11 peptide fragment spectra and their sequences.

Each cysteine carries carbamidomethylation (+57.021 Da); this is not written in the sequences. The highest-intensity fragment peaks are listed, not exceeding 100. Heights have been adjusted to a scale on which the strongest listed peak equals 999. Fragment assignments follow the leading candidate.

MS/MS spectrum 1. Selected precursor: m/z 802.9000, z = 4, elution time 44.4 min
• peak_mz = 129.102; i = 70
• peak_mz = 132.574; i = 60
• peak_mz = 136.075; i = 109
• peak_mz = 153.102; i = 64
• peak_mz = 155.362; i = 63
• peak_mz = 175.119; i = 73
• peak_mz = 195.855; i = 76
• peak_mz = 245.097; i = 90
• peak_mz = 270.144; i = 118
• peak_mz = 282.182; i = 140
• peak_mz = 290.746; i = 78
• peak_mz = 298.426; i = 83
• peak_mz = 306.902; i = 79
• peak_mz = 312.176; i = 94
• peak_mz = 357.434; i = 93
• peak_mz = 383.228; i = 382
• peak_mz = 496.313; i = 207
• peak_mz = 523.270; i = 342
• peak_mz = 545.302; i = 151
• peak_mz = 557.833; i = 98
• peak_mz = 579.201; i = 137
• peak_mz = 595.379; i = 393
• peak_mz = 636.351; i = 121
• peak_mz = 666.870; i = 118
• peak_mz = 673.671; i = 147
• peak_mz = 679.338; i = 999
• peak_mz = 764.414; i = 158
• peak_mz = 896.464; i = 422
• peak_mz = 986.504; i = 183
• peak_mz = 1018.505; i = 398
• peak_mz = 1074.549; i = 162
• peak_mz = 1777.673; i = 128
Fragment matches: 679.338: y17(3+), 896.464: y15(2+), 1018.505: y17(2+), 595.379: b6, 383.228: b4, 523.270: y4, 496.313: b5, 986.504: y17-64(2+), 764.414: y6, 282.182: PAL internal, 636.351: y5, 270.144: b3, 136.075: immonium Y, 312.176: y2, 175.119: y1
Best match: TPALIVYGDQDPM[Oxidation]GQTSFEHLKQLPNHR 90%
Cleavages seen: 11 of 27; Stretches of unproven order: T1-A3, Y7-D11, P12-M13, G14-K22, P25-N26

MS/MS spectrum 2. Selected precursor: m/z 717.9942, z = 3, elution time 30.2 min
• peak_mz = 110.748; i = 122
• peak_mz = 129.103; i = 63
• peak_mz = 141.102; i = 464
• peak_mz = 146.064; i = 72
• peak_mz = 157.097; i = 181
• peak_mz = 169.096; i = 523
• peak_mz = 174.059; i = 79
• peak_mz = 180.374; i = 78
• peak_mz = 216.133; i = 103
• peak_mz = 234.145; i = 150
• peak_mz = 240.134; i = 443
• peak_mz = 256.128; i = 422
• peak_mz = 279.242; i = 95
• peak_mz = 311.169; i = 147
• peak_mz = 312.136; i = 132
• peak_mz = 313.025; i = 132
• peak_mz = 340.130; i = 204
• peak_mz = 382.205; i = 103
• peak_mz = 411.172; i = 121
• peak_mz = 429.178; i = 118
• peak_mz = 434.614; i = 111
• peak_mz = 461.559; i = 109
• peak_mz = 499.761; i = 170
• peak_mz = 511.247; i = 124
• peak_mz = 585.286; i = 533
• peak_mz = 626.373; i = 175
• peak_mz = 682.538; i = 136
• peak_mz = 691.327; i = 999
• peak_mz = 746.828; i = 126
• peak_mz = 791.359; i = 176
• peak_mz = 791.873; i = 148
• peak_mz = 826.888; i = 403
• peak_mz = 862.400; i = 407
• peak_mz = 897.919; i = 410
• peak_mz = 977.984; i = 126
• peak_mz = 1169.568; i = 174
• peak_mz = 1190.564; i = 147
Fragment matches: 691.327: y12(2+), 585.286: y10(2+), 169.096: PA internal, 141.102: PA-28 internal, 240.134: PAA internal, 256.128: SPA internal, 897.919: y17(2+), 862.400: y16(2+), 826.888: y15(2+), 340.130: b3-18, 791.359: y14(2+), 626.373: y5, 1169.568: y10, 234.145: y2, 311.169: PAAA internal, 746.828: y13-18(2+), 511.247: PAAAAE internal, 411.172: b4-18, 429.178: b4, 382.205: PAAAA internal, 216.133: y2-18, 174.059: b1, 146.064: a1, 129.103: y1-18
Best match: [Acetyl]-MSPAAAAEPDGDQQDRHVSK 90%
Cleavages seen: 9 of 19; Stretches of unproven order: S2-P3, A7-E8, P9-D10, G11-D15, R16-V18, S19-K20

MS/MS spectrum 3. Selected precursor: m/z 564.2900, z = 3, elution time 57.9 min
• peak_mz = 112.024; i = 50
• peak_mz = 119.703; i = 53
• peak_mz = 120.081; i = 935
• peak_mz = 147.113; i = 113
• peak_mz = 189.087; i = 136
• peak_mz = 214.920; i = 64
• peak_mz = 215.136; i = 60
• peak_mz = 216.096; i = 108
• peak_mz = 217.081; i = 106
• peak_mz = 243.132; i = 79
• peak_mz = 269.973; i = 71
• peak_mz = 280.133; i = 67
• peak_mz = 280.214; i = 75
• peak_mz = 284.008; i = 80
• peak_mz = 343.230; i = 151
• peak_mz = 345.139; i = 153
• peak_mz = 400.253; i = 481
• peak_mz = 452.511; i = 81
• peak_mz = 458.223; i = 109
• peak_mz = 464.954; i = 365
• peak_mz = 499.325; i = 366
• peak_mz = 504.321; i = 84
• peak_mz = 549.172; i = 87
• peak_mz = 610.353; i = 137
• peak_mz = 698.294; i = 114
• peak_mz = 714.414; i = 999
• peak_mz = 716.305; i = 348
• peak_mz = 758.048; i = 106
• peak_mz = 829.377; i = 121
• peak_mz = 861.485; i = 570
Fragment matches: 714.414: y7, 120.081: immonium F, 861.485: y8, 400.253: y4, 499.325: y5, 716.305: b6, 345.139: b3, 343.230: y3, 610.353: y6-17, 189.087: a2, 698.294: b6-18, 147.113: y1, 458.223: b4, 216.096: SQ internal, 217.081: b2, 243.132: LE internal, 215.136: LE-28 internal
Best match: SEQLEELFSQVGPVK via the M+1 peak 90%
Cleavages seen: 10 of 14; Stretches of unproven order: S1-E2, S9-Q10, P13-V14

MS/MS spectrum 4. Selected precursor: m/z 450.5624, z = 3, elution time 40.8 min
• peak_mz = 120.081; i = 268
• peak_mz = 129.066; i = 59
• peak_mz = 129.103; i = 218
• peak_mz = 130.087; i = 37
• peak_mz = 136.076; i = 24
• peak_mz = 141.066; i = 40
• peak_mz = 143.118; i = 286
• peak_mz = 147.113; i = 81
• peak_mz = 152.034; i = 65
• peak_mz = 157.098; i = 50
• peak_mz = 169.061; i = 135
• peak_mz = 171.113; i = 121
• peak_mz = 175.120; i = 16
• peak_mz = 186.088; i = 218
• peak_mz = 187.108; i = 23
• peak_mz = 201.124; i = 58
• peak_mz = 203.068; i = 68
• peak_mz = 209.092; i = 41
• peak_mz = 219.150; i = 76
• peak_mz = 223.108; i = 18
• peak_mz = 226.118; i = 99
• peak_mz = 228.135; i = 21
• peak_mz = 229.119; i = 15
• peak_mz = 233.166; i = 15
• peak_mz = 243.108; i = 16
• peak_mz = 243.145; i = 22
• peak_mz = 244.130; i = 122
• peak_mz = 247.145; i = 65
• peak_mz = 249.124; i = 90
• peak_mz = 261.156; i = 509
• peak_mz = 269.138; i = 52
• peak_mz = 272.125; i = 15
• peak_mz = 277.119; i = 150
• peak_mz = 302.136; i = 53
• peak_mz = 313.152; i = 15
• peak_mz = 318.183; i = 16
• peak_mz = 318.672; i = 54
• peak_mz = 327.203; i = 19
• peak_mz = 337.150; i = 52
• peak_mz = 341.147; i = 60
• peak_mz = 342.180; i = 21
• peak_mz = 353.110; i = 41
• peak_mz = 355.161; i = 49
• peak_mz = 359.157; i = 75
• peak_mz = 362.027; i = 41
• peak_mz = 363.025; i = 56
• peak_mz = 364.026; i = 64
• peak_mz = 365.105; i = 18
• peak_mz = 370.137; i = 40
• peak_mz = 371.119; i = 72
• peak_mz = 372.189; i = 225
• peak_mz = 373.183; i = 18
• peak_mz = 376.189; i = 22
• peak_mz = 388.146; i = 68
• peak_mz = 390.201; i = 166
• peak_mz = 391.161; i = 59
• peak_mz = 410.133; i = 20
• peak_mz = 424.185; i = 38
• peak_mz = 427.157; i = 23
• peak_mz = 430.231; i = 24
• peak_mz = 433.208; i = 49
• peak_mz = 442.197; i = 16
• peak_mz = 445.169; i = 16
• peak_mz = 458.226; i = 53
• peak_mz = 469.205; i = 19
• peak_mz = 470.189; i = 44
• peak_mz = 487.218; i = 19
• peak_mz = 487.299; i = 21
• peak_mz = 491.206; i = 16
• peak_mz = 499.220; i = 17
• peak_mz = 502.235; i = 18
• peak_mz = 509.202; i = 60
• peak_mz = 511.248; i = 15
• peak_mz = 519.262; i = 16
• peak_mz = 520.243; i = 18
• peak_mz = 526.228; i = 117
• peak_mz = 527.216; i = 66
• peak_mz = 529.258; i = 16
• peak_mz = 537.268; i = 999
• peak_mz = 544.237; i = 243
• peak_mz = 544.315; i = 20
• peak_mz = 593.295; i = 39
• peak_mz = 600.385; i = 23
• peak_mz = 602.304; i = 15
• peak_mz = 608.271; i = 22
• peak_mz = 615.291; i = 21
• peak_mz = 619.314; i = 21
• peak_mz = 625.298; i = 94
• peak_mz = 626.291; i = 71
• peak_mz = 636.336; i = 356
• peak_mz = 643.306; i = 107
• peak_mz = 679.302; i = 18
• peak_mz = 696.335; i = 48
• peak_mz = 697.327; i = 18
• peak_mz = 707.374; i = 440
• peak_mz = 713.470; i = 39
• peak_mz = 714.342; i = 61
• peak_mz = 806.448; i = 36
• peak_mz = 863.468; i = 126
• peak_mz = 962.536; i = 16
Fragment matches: 537.268: y4, 261.156: y2, 707.374: y6, 636.336: y5, 143.118: VA-28 internal, 120.081: immonium F, 544.237: b6, 372.189: y3-18, 129.103: y1-18, 186.088: b2, 390.201: y3, 277.119: FE internal, 169.061: b2-17, 863.468: y8, 244.130: y2-17, 171.113: VA internal, 526.228: b6-18, 643.306: b7, 625.298: b7-18, 249.124: FE-28 internal, 147.113: y1, 219.150: VF-28 internal, 359.157: SDVG internal, 371.119: b4-17, 203.068: SD internal, 388.146: b4, 527.216: b6-17, 247.145: VF internal, 714.342: b8, 391.161: FEN internal, 318.672: y5(2+), 302.136: SDV internal, 269.138: y4(2+), 157.098: VG internal, 696.335: b8-18, 470.189: b5-17, 370.137: b4-18, 130.087: y1-17, 806.448: y7, 376.189: VFE internal, 243.145: y2-18, 619.314: y5-17, 228.135: GVA internal, 487.218: b5, 469.205: b5-18, 327.203: VGVA internal, 520.243: y4-17, 519.262: y4-18, 318.183: AVF internal, 962.536: y9, 272.125: DVG internal
Best match: GQSDVGVAVFENK 95%
Cleavages seen: 10 of 12; Stretches of unproven order: G1-Q2, S3-D4

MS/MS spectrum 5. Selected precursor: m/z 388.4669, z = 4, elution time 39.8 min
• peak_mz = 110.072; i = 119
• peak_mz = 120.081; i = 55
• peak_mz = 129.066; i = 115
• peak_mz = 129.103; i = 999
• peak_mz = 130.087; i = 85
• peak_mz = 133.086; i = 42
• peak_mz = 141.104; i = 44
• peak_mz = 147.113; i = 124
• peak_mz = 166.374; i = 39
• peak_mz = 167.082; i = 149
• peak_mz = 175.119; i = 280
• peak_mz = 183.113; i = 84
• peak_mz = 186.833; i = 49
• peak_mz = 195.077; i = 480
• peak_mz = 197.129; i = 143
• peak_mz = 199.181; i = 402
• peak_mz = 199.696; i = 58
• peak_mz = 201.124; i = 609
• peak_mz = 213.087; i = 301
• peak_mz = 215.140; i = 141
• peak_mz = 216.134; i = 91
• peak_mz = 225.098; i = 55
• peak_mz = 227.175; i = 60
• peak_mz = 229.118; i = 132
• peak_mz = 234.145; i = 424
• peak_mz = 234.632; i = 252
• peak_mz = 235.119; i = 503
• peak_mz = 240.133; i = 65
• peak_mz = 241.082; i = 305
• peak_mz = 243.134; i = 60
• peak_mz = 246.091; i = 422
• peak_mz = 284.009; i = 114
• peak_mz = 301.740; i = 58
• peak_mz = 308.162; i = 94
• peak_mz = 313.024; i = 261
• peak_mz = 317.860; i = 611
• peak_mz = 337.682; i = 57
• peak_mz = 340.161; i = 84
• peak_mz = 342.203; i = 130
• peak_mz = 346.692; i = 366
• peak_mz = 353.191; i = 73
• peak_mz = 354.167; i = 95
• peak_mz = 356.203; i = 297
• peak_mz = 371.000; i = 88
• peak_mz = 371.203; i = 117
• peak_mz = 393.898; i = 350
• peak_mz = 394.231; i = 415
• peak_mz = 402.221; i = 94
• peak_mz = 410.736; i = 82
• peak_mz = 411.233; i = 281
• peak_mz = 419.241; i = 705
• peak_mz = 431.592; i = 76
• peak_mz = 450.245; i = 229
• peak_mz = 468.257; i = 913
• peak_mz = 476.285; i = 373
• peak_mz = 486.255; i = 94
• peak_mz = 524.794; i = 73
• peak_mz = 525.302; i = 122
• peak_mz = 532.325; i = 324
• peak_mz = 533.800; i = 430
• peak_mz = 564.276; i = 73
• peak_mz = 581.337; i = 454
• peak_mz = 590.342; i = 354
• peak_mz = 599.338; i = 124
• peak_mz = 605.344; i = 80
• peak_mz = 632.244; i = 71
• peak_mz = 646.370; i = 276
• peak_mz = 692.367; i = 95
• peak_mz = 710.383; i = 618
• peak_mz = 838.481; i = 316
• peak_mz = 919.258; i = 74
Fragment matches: 129.103: y1-18, 468.257: y4, 710.383: y6, 317.860: y8(3+), 201.124: LD-28 internal, 235.119: PH internal, 581.337: y5, 533.800: y9(2+), 234.145: y2, 394.231: y10(3+) iso1, 199.181: LL-28 internal, 476.285: y8(2+), 346.692: y6-18(2+), 590.342: y10(2+), 393.898: y10(3+), 838.481: y7, 241.082: b2-18, 356.203: y9(3+), 411.233: y7-17(2+), 234.632: y4(2+), 450.245: y4-18, 215.140: EL-28 internal, 229.118: LD internal, 342.203: LLD internal, 147.113: y1, 110.072: immonium H, 371.203: y3, 354.167: b3-18, 692.367: y6-18, 486.255: DIKE internal, 216.134: y2-18, 130.087: y1-17, 410.736: y7-18(2+), 431.592: y11(3+), 524.794: y9-18(2+), 353.191: y3-18, 243.134: EL internal, 227.175: LL internal, 225.098: HS internal
Best match: EELLDIKELPHSK 99%
Cleavages seen: 11 of 12; Stretches of unproven order: none

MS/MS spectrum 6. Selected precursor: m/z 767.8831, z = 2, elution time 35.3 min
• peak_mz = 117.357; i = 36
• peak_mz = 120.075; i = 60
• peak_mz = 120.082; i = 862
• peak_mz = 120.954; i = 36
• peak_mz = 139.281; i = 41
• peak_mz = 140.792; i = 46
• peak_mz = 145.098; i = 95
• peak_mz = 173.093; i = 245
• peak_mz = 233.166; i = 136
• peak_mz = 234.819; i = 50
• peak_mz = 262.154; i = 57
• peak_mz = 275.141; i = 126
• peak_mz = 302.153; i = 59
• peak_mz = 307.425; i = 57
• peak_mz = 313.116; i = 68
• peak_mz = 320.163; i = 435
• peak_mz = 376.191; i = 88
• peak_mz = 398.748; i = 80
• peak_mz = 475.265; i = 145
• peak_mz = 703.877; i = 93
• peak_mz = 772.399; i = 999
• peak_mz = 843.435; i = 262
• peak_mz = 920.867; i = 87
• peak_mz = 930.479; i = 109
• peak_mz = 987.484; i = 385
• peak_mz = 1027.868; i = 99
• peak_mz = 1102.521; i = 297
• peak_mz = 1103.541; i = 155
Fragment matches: 772.399: y7, 120.082: immonium F, 320.163: b3, 987.484: y10, 1102.521: y11, 843.435: y8, 173.093: b2, 475.265: y4, 930.479: y9, 145.098: a2, 376.191: y3, 302.153: b3-18, 262.154: y2
Best match: TAFIN[Deamidated]GSAPAEVNSR 99%
Cleavages seen: 10 of 14; Stretches of unproven order: T1-A2, P9-E11, S14-R15

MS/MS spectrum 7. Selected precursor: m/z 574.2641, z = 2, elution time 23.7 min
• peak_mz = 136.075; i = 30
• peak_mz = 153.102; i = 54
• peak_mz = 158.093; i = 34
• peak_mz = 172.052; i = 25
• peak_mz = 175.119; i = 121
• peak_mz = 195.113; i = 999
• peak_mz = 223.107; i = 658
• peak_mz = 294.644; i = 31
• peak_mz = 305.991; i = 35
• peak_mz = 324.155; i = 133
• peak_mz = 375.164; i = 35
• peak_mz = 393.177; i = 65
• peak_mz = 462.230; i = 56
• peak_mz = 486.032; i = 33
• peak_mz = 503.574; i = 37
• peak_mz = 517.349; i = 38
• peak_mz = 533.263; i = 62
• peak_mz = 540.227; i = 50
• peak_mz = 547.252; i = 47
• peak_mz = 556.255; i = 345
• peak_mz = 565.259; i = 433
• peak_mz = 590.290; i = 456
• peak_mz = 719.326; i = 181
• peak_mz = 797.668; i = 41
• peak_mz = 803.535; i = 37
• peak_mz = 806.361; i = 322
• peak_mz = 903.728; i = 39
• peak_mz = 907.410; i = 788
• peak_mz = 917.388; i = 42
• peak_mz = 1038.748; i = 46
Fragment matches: 907.410: y9, 223.107: b2-18, 590.290: y6, 565.259: precursor-18(2+), 806.361: y8, 719.326: y7, 324.155: b3-18, 175.119: y1, 533.263: y5, 462.230: y4, 540.227: b5-18, 158.093: y1-17
Best match: [Acetyl]-TPTSEGAASER 99%
Cleavages seen: 7 of 10; Stretches of unproven order: T1-P2, A8-E10

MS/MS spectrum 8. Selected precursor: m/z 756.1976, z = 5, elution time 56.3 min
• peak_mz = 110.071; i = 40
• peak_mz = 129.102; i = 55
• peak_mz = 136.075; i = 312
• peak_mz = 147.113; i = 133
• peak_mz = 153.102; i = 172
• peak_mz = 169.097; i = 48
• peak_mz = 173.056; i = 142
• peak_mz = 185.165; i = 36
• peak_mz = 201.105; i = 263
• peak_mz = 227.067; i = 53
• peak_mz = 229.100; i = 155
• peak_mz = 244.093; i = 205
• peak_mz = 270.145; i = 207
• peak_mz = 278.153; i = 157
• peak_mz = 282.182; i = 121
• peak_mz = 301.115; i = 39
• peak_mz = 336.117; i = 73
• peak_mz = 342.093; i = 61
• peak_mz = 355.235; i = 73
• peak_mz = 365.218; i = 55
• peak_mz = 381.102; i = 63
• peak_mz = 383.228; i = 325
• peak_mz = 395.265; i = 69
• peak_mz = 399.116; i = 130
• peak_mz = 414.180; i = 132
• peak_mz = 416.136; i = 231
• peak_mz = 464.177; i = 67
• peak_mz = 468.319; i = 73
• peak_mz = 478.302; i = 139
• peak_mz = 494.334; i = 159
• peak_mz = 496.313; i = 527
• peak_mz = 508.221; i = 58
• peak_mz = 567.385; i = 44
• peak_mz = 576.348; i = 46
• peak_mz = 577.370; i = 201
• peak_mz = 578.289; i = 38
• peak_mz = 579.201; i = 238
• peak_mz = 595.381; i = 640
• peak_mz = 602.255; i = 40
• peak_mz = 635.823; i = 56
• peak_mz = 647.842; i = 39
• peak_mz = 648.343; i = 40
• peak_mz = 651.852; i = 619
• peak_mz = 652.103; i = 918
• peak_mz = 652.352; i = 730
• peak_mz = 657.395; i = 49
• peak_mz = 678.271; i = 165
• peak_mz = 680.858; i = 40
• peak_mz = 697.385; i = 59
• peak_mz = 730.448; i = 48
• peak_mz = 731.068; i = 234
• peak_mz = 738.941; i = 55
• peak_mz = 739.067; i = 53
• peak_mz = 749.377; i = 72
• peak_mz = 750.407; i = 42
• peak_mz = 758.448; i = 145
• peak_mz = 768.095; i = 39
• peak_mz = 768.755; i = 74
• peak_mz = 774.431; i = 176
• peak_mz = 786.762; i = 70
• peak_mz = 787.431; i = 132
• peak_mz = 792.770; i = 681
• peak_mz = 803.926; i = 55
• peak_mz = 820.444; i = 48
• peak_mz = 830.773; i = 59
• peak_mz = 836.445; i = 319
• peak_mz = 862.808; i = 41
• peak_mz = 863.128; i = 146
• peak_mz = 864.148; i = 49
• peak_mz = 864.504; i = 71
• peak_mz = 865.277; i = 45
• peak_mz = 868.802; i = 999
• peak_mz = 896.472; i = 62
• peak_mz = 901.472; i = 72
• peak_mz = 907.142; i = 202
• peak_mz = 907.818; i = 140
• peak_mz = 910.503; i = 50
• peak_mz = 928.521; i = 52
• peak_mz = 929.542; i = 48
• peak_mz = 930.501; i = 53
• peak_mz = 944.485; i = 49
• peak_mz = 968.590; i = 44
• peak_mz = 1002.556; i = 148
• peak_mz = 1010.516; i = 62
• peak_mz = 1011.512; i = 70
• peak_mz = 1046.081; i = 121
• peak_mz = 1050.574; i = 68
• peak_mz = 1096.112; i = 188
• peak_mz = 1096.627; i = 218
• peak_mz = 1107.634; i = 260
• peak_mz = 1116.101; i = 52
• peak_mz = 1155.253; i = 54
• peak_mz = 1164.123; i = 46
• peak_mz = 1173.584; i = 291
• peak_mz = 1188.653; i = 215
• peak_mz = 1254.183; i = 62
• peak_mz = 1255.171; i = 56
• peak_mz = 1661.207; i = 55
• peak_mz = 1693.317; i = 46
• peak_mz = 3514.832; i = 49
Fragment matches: 868.802: y22(3+), 792.770: y20(3+), 595.381: b6, 496.313: b5, 383.228: b4, 836.445: y21(3+), 136.075: immonium Y, 1173.584: b11, 201.105: PM-28 internal, 1107.634: y9, 731.068: y18(3+), 1188.653: y20(2+), 270.145: b3, 244.093: DQ internal, 907.142: y23(3+), 577.370: b6-18, 1096.112: y18(2+), 494.334: PALIV internal, 278.153: y2, 229.100: PM internal, 758.448: b7, 173.056: GD internal, 478.302: b5-18, 147.113: y1, 414.180: FEH internal, 282.182: PAL internal, 336.117: YGD internal, 355.235: a4, 468.319: a5, 395.265: PALI internal, 464.177: YGDQ internal, 1254.183: y21(2+), 129.102: y1-18, 738.941: y12(2+), 365.218: b4-18, 930.501: b9, 657.395: PALIVY internal, 730.448: a7, 169.097: PA internal, 576.348: y14(3+), 567.385: a6, 110.071: immonium H, 301.115: GDQ internal
Best match: TPALIVYGDQDPMGQTSFEHLKQLPNHRVLIMK 99%
Cleavages seen: 16 of 32; Stretches of unproven order: T1-A3, G8-D9, G14-Q15, T16-E19, H20-L21, K22-L24, P25-I31

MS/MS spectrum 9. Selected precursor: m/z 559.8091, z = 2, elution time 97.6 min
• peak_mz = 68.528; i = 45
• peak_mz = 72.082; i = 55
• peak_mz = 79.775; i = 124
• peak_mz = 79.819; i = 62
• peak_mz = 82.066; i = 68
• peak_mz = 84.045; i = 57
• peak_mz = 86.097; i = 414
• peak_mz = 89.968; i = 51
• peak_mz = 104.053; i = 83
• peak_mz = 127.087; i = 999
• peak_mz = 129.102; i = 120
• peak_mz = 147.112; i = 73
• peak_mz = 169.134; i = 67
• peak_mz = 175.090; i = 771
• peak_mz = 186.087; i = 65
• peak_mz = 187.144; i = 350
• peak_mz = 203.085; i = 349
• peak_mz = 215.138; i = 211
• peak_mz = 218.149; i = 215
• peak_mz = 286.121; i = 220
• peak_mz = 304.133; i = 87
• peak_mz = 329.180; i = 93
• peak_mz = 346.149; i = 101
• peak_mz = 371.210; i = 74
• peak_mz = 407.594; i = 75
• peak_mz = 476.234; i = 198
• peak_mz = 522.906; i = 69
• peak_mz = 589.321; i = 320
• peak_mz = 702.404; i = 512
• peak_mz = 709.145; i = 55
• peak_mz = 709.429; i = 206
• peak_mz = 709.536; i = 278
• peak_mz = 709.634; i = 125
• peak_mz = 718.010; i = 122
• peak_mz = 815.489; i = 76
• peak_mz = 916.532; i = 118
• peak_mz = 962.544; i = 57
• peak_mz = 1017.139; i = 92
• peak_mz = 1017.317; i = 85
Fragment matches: 175.090: a2, 702.404: y6, 86.097: immonium L/I, 187.144: TI-28 internal, 203.085: b2, 589.321: y5, 286.121: b3-18, 218.149: y2, 215.138: TI internal, 476.234: y4, 129.102: y1-18, 916.532: y8, 329.180: y3-18, 304.133: b3, 104.053: immonium M, 815.489: y7, 147.112: y1, 84.045: immonium E-18
Best match: AMTILLEEAK 90%
Cleavages seen: 7 of 9; Stretches of unproven order: A1-M2

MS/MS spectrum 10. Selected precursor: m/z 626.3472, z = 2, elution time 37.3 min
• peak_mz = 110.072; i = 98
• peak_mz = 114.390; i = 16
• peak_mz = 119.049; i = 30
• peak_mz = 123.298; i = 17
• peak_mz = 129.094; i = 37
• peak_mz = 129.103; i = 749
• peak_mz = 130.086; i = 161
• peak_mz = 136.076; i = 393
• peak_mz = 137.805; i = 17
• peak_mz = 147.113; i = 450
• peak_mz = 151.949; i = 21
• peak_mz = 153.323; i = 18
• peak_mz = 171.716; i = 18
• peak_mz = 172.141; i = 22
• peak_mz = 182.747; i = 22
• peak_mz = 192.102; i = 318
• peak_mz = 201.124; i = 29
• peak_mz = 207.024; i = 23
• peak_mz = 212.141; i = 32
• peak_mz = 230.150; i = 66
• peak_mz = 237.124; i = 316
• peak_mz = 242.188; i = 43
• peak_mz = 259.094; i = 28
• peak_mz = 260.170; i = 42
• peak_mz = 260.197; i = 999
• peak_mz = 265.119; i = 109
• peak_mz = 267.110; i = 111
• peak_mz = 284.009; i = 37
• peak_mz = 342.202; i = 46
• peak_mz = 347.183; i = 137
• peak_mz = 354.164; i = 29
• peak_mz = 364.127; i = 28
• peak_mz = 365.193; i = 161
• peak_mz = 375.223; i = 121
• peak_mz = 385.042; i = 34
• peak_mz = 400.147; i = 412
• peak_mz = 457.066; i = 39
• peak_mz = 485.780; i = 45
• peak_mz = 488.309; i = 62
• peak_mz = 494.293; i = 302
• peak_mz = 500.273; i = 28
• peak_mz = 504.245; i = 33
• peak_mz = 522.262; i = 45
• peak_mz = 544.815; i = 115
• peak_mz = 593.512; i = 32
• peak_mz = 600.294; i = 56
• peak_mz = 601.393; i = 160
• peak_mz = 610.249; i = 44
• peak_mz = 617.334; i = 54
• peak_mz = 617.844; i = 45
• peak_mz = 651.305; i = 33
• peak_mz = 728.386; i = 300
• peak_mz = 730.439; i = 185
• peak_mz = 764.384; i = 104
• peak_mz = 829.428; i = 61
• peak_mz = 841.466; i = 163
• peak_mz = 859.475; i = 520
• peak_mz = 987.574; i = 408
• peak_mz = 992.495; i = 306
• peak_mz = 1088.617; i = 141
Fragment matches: 260.197: y2, 129.103: y1-18, 859.475: y7, 147.113: y1, 987.574: y8, 136.076: immonium Y, 237.124: a2, 992.495: b8, 494.293: y8(2+), 730.439: y6, 841.466: y7-18, 130.086: y1-17, 601.393: y5, 1088.617: y9, 375.223: y3, 544.815: y9(2+), 265.119: b2, 764.384: b6, 230.150: TK internal, 488.309: y4, 342.202: LLD internal, 522.262: b4, 485.780: y8-17(2+), 242.188: y2-18, 651.305: b5, 504.245: b4-18, 212.141: TK-18 internal, 259.094: EE internal, 500.273: KEEL internal
Best match: YTKEELLDIK 99%
Cleavages seen: 9 of 9; Stretches of unproven order: none

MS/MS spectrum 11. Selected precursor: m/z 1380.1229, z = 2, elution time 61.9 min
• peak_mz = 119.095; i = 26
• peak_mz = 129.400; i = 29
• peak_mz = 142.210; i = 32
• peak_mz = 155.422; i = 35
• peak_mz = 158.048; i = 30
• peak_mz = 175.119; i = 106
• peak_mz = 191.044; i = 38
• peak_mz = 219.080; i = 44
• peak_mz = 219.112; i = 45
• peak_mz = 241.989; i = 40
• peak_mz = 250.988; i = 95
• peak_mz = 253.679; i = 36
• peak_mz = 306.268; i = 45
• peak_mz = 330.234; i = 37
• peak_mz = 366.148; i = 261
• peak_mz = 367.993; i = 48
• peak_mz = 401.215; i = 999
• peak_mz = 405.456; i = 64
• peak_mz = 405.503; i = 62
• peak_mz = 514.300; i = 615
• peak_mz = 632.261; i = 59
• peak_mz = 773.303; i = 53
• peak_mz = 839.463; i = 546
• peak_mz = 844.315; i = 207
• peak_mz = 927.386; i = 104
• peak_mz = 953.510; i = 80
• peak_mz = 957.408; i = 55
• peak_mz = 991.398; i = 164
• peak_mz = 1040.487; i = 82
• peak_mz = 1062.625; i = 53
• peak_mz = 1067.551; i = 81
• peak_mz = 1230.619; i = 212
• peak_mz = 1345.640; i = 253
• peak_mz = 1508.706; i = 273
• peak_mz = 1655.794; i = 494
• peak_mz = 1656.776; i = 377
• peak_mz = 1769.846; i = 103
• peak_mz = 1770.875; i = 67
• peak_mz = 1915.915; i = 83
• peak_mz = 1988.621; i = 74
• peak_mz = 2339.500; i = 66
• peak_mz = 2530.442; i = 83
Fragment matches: 401.215: y3, 514.300: y4, 839.463: y7, 1655.794: y13, 1508.706: y12, 366.148: b3, 1345.640: y11, 1230.619: y10, 844.315: b7, 991.398: b8, 175.119: y1, 927.386: b8-64, 1915.915: y15, 1067.551: y9, 953.510: y8, 219.112: b2, 219.080: AM[Oxidation] internal
Best match: FAM[Oxidation]YGEEFIFYDYNNPLDLPER 99%
Cleavages seen: 14 of 21; Stretches of unproven order: F1-A2, Y4-E7, P16-D18, P20-E21

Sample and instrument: The biological material was derived from Homo sapiens. Digestion was done with trypsin. MS2 fragmentation method: HCD.